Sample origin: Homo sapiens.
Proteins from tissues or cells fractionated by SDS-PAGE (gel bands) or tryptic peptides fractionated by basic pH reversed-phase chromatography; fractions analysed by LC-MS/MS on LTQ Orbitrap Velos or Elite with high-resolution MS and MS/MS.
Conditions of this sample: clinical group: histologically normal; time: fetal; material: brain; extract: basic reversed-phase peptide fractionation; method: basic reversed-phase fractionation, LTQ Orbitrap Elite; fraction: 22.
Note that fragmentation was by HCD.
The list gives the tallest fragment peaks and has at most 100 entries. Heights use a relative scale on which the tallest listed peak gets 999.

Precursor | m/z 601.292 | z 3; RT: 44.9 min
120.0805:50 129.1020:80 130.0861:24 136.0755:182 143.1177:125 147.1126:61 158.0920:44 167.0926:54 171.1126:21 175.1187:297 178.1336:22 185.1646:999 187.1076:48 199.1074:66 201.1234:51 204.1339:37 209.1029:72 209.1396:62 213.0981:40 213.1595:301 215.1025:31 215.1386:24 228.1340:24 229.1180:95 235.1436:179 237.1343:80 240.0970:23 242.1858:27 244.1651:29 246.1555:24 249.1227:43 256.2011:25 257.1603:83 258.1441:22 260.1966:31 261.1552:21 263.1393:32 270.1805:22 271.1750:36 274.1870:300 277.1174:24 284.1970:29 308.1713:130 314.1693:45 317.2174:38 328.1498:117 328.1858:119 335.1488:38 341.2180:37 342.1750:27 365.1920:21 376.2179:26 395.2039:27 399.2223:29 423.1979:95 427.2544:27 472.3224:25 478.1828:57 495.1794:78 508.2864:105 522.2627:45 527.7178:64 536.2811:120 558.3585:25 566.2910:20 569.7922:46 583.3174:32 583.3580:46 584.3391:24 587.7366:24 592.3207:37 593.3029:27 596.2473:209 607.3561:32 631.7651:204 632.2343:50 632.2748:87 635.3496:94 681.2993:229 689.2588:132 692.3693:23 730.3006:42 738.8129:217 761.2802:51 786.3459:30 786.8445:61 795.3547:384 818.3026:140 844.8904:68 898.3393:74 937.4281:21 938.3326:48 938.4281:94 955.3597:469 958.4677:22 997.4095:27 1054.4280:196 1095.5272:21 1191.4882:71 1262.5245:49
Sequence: LVLDVAHVHEHC(cam)C(cam)RG, 0.99
Assigned peaks:
- 689.2588: y(5)
- 818.3026: y(6)
- 955.3597: y(7)
- 478.1828: y(7)++
- 1054.4280: y(8)
- 527.7178: y(8)++
- 1191.4882: y(9)
- 596.2473: y(9)++
- 1262.5245: y(10)
- 631.7651: y(10)++
- 681.2993: y(11)++
- 738.8129: y(12)++
- 795.3547: y(13)++
- 844.8904: y(14)++
- 213.1595: b(2)
- 938.3326: y(7)-NH3
- 587.7366: y(9)-NH3++
- 730.3006: y(12)-NH3++
- 786.3459: y(13)-H2O++
- 786.8445: y(13)-NH3++
- 185.1646: a(2)
- 143.1177: int VA-CO
- 171.1126: int VA
- 187.1076: int DV-CO
- 201.1234: int LD-CO
- 209.1029: int AH
- 209.1396: int HV-CO
- 215.1025: int DV
- 229.1180: int LD
- 237.1343: int HV
- 308.1713: int VAH
- 328.1858: int VLD
- 399.2223: int LDVA
- 423.1979: int DVAH
- 427.2544: int VLDV